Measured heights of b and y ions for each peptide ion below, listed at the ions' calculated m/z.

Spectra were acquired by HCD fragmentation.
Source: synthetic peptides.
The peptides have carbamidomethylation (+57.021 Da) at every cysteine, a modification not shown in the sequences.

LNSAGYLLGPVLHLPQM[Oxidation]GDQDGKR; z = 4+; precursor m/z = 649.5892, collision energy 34
159.09 = 13 y4+++
175.12 = 30 y1
228.13 = 39 b2
302.16 = 2 y5++
303.21 = 2 y2
315.17 = 27 b3
360.24 = 51 y3
386.20 = 10 b4
443.22 = 5 b5
461.71 = 3 y8++
466.56 = 2 y12+++
475.26 = 9 y4
569.63 = 19 y15+++
574.26 = 30 y10++
588.63 = 30 y16+++
603.32 = 28 y5
606.29 = 3 b6
626.33 = 13 y17+++
630.80 = 14 y11++
664.02 = 3 y18+++
699.33 = 30 y12++
718.35 = 7 y6
719.37 = 7 b7
755.88 = 17 y13++
775.37 = 16 y7
805.41 = 6 y14++
832.46 = 7 b8
853.94 = 34 y15++
882.45 = 100 y16++
922.40 = 8 y8
938.99 = 44 y17++
939.50 = 56 b18++
995.53 = 15 y18++
1050.46 = 4 y9
1105.57 = 3 y20++
1147.52 = 63 y10
1260.60 = 13 y11
1397.66 = 7 y12

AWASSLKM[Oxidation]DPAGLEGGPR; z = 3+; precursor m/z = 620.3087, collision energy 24
175.12 = 2 y1
258.12 = 33 b2
314.67 = 1 y6++
329.16 = 8 b3
386.21 = 11 y4
416.19 = 2 b4
427.23 = 10 y9++
503.74 = 8 b9++
515.26 = 19 y5
552.26 = 6 b10++
587.78 = 6 b11++
616.29 = 11 b12++
622.31 = 7 y12++
628.34 = 7 y6
678.85 = 5 y13++
685.36 = 28 y7
722.37 = 11 y14++
737.36 = 4 b14++
765.87 = 41 b15++
765.88 = 41 y15++
801.40 = 100 y16++
853.45 = 9 y9
891.44 = 1 b8
894.44 = 2 y17++
968.48 = 2 y10
1006.47 = 8 b9
1115.52 = 3 y11
1231.58 = 2 b12

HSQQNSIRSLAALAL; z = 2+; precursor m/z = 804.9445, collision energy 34
132.10 = 16 y1
203.14 = 13 y2
225.10 = 50 b2
353.16 = 7 b3
476.24 = 7 b8++
481.22 = 6 b4
519.76 = 5 b9++
576.30 = 22 b10++
595.26 = 5 b5
611.82 = 61 b11++
647.34 = 100 b12++
703.88 = 26 b13++
739.40 = 22 b14++
814.51 = 6 y8
1014.63 = 7 y10
1128.67 = 12 y11
1256.73 = 16 y12
1293.67 = 14 b12
1384.79 = 28 y13
1471.82 = 40 y14

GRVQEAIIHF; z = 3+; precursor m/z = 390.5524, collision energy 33
166.09 = 100 y1
214.13 = 18 b2
303.15 = 43 y2
313.20 = 16 b3
416.23 = 12 y3
441.26 = 14 b4
570.30 = 16 b5

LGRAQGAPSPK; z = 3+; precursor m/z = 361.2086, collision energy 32
147.11 = 19 y1
164.11 = 1 b3++
171.11 = 1 b2
199.63 = 1 b4++
214.63 = 17 y4++
244.17 = 100 y2
292.17 = 1 b6++
327.21 = 4 b3
331.20 = 17 y3
398.25 = 3 b4
428.25 = 18 y4
456.26 = 1 y9++
484.77 = 18 y10++
499.29 = 1 y5
526.31 = 4 b5
556.31 = 6 y6
583.33 = 26 b6
654.37 = 7 b7
755.40 = 1 y8

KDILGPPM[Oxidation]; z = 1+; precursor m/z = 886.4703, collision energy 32
166.05 = 7 y1
244.13 = 9 b2
263.11 = 30 y2
357.21 = 10 b3
360.16 = 100 y3
417.18 = 51 y4
470.30 = 15 b4
527.32 = 15 b5
530.26 = 8 y5
624.37 = 10 b6
643.35 = 2 y6
721.42 = 3 b7

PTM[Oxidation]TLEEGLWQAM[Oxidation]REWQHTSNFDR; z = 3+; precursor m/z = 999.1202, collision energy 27
175.12 = 65 y1
199.11 = 33 b2
346.14 = 27 b3
447.19 = 44 b4
560.27 = 20 b5
689.32 = 24 b6
739.34 = 25 y6
811.86 = 17 y12++
818.36 = 24 b7
847.38 = 28 y13++
876.40 = 16 y7
911.41 = 26 y14++
1004.45 = 62 y15++
1004.45 = 62 y8
1060.99 = 31 y16++
1089.50 = 92 y17++
1154.02 = 56 y18++
1190.53 = 20 y9
1218.54 = 100 y19++
1275.08 = 47 y20++
1325.61 = 82 y21++
1399.13 = 70 y22++
1449.65 = 29 y23++

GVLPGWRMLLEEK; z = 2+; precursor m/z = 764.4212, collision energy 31
147.11 = 13 y1
157.10 = 11 b2
270.18 = 9 b3
276.16 = 20 y2
405.20 = 7 y3
518.28 = 4 y4
629.83 = 100 y10++
686.38 = 31 y11++
1010.56 = 5 b9
1104.59 = 3 y8
1123.64 = 8 b10
1161.61 = 7 y9
1252.69 = 22 b11
1258.66 = 62 y10
1371.75 = 5 y11
1381.73 = 13 b12

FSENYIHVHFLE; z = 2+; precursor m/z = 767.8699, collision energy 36
148.06 = 29 y1
235.11 = 47 b2
261.14 = 24 y2
364.15 = 11 b3
391.20 = 16 y6++
408.21 = 15 y3
478.19 = 15 b4
545.27 = 100 y4
564.27 = 22 b9++
641.26 = 25 b5
644.34 = 21 y5
754.34 = 7 b6
781.40 = 37 y6
891.40 = 28 b7
894.48 = 21 y7
990.47 = 25 b8
1057.55 = 9 y8
1127.53 = 20 b9
1171.59 = 5 y9
1387.66 = 5 y11

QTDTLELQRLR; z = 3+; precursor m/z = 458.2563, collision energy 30
175.12 = 17 y1
222.66 = 1 y3++
230.11 = 2 b2
286.68 = 3 y4++
288.20 = 4 y2
343.23 = 32 y5++
345.14 = 1 b3
407.75 = 58 y6++
444.30 = 1 y3
464.29 = 76 y7++
514.81 = 77 y8++
572.33 = 100 y9++
599.82 = 1 b10++
622.85 = 31 y10++
685.45 = 1 y5
814.49 = 1 y6

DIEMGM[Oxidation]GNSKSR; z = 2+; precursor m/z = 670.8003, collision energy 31
175.12 = 19 y1
229.12 = 92 b2
262.15 = 22 y2
358.16 = 100 b3
390.25 = 6 y3
398.19 = 5 y7++
426.70 = 18 y8++
477.28 = 14 y4
489.20 = 4 b4
492.22 = 64 y9++
546.22 = 8 b5
556.74 = 77 y10++
591.32 = 9 y5
613.29 = 23 y11++
648.34 = 64 y6
693.26 = 3 b6
795.38 = 15 y7
852.40 = 86 y8
983.44 = 50 y9
1112.48 = 42 y10

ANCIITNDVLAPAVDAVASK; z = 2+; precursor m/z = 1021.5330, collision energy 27
147.11 = 2 y1
186.09 = 3 b2
234.14 = 7 y2
305.18 = 17 y3
346.12 = 54 b3
404.25 = 6 y4
459.20 = 44 b4
475.29 = 9 y5
572.29 = 23 b5
590.31 = 14 y6
673.33 = 6 b6
689.38 = 5 y7
760.42 = 2 y8
787.38 = 3 b7
857.47 = 100 y9
902.40 = 8 b8
928.51 = 57 y10
1001.47 = 10 b9
1041.59 = 49 y11
1114.56 = 6 b10
1140.66 = 16 y12
1185.59 = 7 b11
1255.69 = 16 y13
1353.68 = 1 b13
1369.73 = 17 y14
1452.75 = 1 b14
1470.78 = 36 y15
1583.86 = 16 y16
1696.95 = 2 y17

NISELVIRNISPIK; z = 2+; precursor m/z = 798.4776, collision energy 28
147.11 = 47 y1
228.13 = 41 b2
315.17 = 9 b3
357.25 = 100 y3
444.21 = 11 b4
444.28 = 46 y4
557.29 = 14 b5
576.88 = 7 y10++
656.36 = 14 b6
668.88 = 9 b12++
684.91 = 34 y12++
827.51 = 20 y7
925.55 = 10 b8
940.59 = 18 y8
1039.66 = 20 y9
1152.67 = 51 b10
1239.71 = 83 b11
1281.79 = 11 y11
1368.82 = 39 y12
1449.84 = 39 b13

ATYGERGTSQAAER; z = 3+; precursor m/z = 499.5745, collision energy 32
173.09 = 12 b2
175.12 = 4 y1
223.62 = 1 y4++
287.65 = 1 y5++
304.16 = 1 y2
375.20 = 4 y3
446.24 = 8 y4
488.25 = 3 y9++
526.24 = 1 b10++
552.77 = 4 y10++
574.29 = 2 y5
581.28 = 48 y11++
661.33 = 2 y6
662.82 = 100 y12++
713.34 = 10 y13++
819.40 = 1 y8
836.39 = 1 b8
923.42 = 1 b9